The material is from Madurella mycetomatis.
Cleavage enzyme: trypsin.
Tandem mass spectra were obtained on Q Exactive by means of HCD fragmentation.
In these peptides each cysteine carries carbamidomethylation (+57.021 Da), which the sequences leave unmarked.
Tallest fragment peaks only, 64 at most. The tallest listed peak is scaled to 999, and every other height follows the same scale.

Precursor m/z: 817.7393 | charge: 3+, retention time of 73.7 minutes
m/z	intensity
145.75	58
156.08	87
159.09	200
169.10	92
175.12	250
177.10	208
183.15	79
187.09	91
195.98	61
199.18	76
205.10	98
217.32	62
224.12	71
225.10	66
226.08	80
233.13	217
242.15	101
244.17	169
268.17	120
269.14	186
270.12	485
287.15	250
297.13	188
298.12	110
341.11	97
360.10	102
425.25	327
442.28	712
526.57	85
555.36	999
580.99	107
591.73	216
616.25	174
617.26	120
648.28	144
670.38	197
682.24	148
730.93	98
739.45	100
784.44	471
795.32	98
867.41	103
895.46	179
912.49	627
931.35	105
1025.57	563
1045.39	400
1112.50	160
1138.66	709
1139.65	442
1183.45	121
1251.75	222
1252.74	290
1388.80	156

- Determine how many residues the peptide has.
  The peptide has 21 residues.

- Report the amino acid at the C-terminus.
  Arginine (R).

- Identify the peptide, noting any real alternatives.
  1. QWGFDDEANHLLLQNDLPAVR - confident

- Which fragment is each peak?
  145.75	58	unassigned
156.08	87	unassigned
159.09	200	imm W
169.10	92	int. PA
175.12	250	y1+
177.10	208	int. GF-CO
183.15	79	unassigned
187.09	91	unassigned
195.98	61	unassigned
199.18	76	unassigned
205.10	98	int. GF
217.32	62	unassigned
224.12	71	unassigned
225.10	66	unassigned
226.08	80	unassigned
233.13	217	unassigned
242.15	101	int. LQ
244.17	169	unassigned
268.17	120	int. PAV
269.14	186	unassigned
270.12	485	unassigned
287.15	250	a2+
297.13	188	b2-H2O+
298.12	110	b2-NH3+
341.11	97	unassigned
360.10	102	int. DDE
425.25	327	y4-NH3+
442.28	712	y4+
526.57	85	unassigned
555.36	999	y5+
580.99	107	unassigned
591.73	216	b10-H2O++
616.25	174	b5-H2O+
617.26	120	unassigned
648.28	144	b11-H2O++
670.38	197	y6+
682.24	148	unassigned
730.93	98	unassigned
739.45	100	unassigned
784.44	471	y7+
795.32	98	unassigned
867.41	103	unassigned
895.46	179	y8-NH3+
912.49	627	y8+
931.35	105	b8-H2O+
1025.57	563	y9+
1045.39	400	b9-H2O+
1112.50	160	unassigned
1138.66	709	y10+
1139.65	442	unassigned
1183.45	121	b10-NH3+
1251.75	222	y11+
1252.74	290	unassigned
1388.80	156	y12+

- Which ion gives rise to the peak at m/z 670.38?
  The signal at m/z 670.38 is annotated y6+: the last 6 residues (DLPAVR), charge 1+.

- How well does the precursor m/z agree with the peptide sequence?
  The deviation from the calculated m/z of 817.7399 is -0.7 ppm.

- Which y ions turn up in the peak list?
  y1, y4, y5, y6, y7, y8, y9, y10, y11 and y12.